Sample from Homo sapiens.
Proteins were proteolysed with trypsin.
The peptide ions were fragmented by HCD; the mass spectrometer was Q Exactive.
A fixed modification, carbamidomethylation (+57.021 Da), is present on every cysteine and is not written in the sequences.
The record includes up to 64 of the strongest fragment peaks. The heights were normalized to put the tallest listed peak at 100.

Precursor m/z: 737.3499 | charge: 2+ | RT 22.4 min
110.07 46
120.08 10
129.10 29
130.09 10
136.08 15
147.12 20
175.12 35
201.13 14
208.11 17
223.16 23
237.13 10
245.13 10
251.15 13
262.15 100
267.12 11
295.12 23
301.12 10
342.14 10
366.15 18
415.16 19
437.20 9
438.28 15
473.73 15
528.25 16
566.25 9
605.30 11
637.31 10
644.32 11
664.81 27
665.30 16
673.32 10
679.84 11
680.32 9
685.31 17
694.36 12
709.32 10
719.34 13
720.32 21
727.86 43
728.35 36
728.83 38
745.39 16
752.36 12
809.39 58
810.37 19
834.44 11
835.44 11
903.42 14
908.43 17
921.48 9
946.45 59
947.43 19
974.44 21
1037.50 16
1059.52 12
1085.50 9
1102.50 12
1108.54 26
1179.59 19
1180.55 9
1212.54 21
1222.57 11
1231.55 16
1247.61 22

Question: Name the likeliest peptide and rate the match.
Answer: DANNLHGFEVDSR (confidence 99%)

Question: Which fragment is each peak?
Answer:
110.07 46 Imm-H
120.08 10 Imm-F
129.10 29 ?
130.09 10 ?
136.08 15 ?
147.12 20 ?
175.12 35 y1
201.13 14 ?
208.11 17 ?
223.16 23 ?
237.13 10 ?
245.13 10 ?
251.15 13 ?
262.15 100 y2
267.12 11 ?
295.12 23 ?
301.12 10 b3
342.14 10 ?
366.15 18 ?
415.16 19 b4
437.20 9 ?
438.28 15 ?
473.73 15 y8++
528.25 16 b5
566.25 9 ?
605.30 11 y5
637.31 10 a6
644.32 11 y11++
664.81 27 ?
665.30 16 b6
673.32 10 ?
679.84 11 y12++
680.32 9 ?
685.31 17 ?
694.36 12 ?
709.32 10 ?
719.34 13 ?
720.32 21 ?
727.86 43 ?
728.35 36 ?
728.83 38 parent-NH3++
745.39 16 ?
752.36 12 y6
809.39 58 y7
810.37 19 ?
834.44 11 ?
835.44 11 ?
903.42 14 ?
908.43 17 ?
921.48 9 ?
946.45 59 y8
947.43 19 ?
974.44 21 ?
1037.50 16 ?
1059.52 12 y9
1085.50 9 ?
1102.50 12 ?
1108.54 26 ?
1179.59 19 ?
1180.55 9 ?
1212.54 21 b11
1222.57 11 ?
1231.55 16 ?
1247.61 22 ?

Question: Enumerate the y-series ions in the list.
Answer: y1, y2, y5, y6, y7, y8, y9, y11 and y12.

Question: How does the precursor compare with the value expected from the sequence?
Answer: Expected m/z 737.3395; deviation +14.1 ppm.

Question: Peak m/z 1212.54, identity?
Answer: What appears at m/z 1212.54 is b11, namely the first 11 residues (DANNLHGFEVD), charge 1+.

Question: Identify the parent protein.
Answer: DNA-directed RNA polymerases I, II, and III subunit RPABC3 (POLR2H, P52434), residues 128 to 140.